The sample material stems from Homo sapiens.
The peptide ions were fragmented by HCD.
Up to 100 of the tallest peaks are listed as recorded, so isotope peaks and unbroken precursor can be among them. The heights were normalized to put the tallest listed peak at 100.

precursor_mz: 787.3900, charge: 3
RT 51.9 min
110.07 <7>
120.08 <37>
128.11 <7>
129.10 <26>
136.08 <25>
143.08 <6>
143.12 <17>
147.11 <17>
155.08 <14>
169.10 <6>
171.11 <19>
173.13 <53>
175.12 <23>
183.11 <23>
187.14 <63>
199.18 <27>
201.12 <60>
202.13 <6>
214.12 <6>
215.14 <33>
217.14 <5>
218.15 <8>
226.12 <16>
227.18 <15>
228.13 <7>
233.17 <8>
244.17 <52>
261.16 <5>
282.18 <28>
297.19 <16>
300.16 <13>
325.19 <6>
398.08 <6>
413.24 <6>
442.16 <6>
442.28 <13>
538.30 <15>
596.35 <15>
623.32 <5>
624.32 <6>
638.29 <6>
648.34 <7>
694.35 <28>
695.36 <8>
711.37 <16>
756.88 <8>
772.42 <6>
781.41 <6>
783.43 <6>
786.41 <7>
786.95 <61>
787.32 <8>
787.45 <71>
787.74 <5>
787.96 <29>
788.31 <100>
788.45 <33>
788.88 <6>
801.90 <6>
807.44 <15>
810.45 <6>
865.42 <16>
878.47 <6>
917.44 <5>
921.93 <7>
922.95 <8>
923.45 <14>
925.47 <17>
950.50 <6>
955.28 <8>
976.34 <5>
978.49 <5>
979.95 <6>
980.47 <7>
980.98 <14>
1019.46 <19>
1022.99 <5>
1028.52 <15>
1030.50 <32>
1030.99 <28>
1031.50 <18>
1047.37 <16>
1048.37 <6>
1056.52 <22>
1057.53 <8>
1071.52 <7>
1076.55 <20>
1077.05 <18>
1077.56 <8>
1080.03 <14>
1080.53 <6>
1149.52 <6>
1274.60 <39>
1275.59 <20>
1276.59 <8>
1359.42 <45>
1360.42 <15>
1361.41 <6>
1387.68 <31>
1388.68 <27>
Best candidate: VTVTNDGATILSMMDVDHQIAK isolated at M+1 (80%); VTVTN(deam)DGATILSMMDVDHQIAK (10%)
Either deamidation, or the instrument picked a heavier isotope.
From protein: T-complex protein 1 subunit epsilon (CCT5, P48643)
Protein positions: 68-89
Neutral mass: 2359.148 Da (M+1 peak)
Peak identities (best match): 110.07 immonium H; 129.10 y1-H2O; 147.11 y1; 173.13 a2; 183.11 b2-H2O; 201.12 b2; 202.13 b2 13C; 218.15 y2; 282.18 b3-H2O; 596.35 y5; 694.35 y12²⁺; 711.37 y6; 810.45 y7; 865.42 y16²⁺; 922.95 y17²⁺; 923.45 y17²⁺ 13C; 925.47 y8; 1030.50 y19²⁺; 1030.99 y19²⁺ 13C; 1056.52 y9; 1057.53 y9 13C; 1071.52 b20²⁺; 1080.03 y20²⁺; 1080.53 y20²⁺ 13C; 1274.60 y11; 1387.68 y12; 1388.68 y12 13C